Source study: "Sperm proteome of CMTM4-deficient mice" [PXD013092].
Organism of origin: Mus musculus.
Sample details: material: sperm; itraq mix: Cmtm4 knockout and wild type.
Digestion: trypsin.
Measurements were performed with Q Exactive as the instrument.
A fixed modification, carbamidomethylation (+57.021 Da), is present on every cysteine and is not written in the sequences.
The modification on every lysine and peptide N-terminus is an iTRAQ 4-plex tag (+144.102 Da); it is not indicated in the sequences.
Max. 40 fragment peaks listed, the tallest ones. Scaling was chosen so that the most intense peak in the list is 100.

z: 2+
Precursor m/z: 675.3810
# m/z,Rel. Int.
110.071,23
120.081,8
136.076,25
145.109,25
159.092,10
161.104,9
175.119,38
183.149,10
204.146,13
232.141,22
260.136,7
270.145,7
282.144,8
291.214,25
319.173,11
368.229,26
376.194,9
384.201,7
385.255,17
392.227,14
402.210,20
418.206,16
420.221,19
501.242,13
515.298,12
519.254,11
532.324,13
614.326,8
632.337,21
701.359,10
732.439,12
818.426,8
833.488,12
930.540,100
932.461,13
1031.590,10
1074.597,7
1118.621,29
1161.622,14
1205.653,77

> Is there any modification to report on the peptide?
None to report.

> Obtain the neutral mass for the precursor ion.
1348.747 Da = 2 × (m/z − 1.00728).

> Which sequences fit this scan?
1. SSTPTTVFPIR - 0.99

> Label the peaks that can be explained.
120.08 -> Imm-F | 145.11 -> cleaved tag | 175.12 -> y1 | 204.15 -> a1 | 232.14 -> b1 | 319.17 -> b2 | 368.23 -> y3-NH3 | 385.26 -> y3 | 392.23 -> a3 | 402.21 -> b3-H2O | 420.22 -> b3 | 515.30 -> y4-NH3 | 532.32 -> y4 | 701.36 -> b6-H2O | 732.44 -> y6 | 833.49 -> y7 | 930.54 -> y8 | 1031.59 -> y9 | 1118.62 -> y10

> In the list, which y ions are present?
y1, y3, y4, y6, y7, y8, y9 and y10.

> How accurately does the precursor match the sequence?
The calculated m/z comes out at 675.3809, for an error of +0.1 ppm.